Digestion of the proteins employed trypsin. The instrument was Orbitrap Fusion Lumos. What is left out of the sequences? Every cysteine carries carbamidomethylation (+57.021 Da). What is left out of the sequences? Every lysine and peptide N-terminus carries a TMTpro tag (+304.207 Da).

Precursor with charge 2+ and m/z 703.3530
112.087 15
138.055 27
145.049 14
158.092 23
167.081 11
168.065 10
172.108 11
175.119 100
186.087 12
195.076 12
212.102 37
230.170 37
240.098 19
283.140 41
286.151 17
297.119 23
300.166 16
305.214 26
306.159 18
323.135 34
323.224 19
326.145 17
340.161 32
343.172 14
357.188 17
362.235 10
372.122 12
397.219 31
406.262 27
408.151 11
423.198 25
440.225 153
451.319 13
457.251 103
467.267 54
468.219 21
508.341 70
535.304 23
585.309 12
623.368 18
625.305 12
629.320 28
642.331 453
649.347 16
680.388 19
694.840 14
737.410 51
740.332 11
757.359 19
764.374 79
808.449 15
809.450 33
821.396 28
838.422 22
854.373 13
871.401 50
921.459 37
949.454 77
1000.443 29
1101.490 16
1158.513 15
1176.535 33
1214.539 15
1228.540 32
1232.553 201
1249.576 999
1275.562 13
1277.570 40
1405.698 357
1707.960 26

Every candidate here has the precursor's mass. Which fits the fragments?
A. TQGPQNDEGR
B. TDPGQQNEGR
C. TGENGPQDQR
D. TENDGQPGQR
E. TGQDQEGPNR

TENDGQPGQR, option D.

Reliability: high
What each peak is: 642.331: y6, 1405.698: p, 440.225: y4-NH3, 457.251: y4, 175.119: y1, 764.374: b4, 949.454: b6, 871.401: y8, 283.140: internal-GQP, 921.459: a6, 340.161: internal-GQPG, 1000.443: y9, 821.396: b5, 406.262: b1, 305.214: intact tag, 535.304: b2, 158.092: y1-NH3, 757.359: y7, 286.151: y2-NH3, 649.347: b3, 112.087: imm R-NH3, 694.840: p-NH3++, 343.172: y3-NH3, 854.373: y8-NH3, 625.305: y6-NH3, 585.309: y5, 740.332: y7-NH3